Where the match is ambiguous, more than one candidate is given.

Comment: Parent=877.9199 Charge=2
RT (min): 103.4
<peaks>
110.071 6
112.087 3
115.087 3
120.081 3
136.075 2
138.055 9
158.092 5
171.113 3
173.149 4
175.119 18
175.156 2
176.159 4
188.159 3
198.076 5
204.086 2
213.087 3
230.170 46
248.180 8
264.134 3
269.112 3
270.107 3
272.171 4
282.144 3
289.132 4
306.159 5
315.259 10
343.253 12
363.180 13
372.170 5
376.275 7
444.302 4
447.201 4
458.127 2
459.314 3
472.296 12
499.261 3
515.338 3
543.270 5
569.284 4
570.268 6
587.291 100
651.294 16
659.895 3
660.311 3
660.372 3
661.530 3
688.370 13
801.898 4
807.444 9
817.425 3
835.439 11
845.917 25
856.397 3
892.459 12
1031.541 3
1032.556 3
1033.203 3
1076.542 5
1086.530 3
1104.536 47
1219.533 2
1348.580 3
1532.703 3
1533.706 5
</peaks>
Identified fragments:
- 112.087: R-NH3 immonium
- 120.081: F immonium
- 158.092: y1-NH3
- 175.119: y1
- 230.170: intact tag
- 270.107: int(GPD)
- 289.132: y2-NH3
- 306.159: y2
- 315.259: a1
- 343.253: b1
- 444.302: a2
- 472.296: b2
- 587.291: y5-CH4SO
- 651.294: y5
- 660.372: a4
- 688.370: b4
- 807.444: a5
- 817.425: b5-H2O
- 835.439: b5
- 845.917: prec-CH4SO²⁺
- 856.397: y8-CH4SO
- 892.459: b6
- 1076.542: a8
- 1086.530: b8-H2O
- 1104.536: b8
- 1219.533: y11-CH4SO
- 1348.580: y12-CH4SO
Ranking:
  (tmt)-LEDTFGPDPTM(ox)MR: 98%
PTMs: a TMT 6/10/11-plex tag on the N-terminus and oxidation on M11; Formula: C72[13C]4H120N17[15N]O25S2; Mass error: +2.0 ppm; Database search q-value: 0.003; Source protein: CCN family member 2 (Ccn2, P29268); Precursor neutral mass: 1753.825 Da; Residues the ladder does not order: D3-T4, P7-D8, P9-M11

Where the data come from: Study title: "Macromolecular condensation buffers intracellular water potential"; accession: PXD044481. The sample originates from Mus musculus. Lysis in urea, Lys-C/trypsin digestion, TMT10plex labelling, pooled, basic pH reverse-phase fractionation into 18 fractions, nanoLC-MS/MS on Q Exactive Plus, data-dependent acquisition. Experimental condition: material: primary lung fibroblasts; tmt channels: control, hypoosmotic, hyperosmotic, low temperature, high temperature (duplicates) mixed in one run. Enzyme used for proteolysis: trypsin. Fragmentation type: HCD.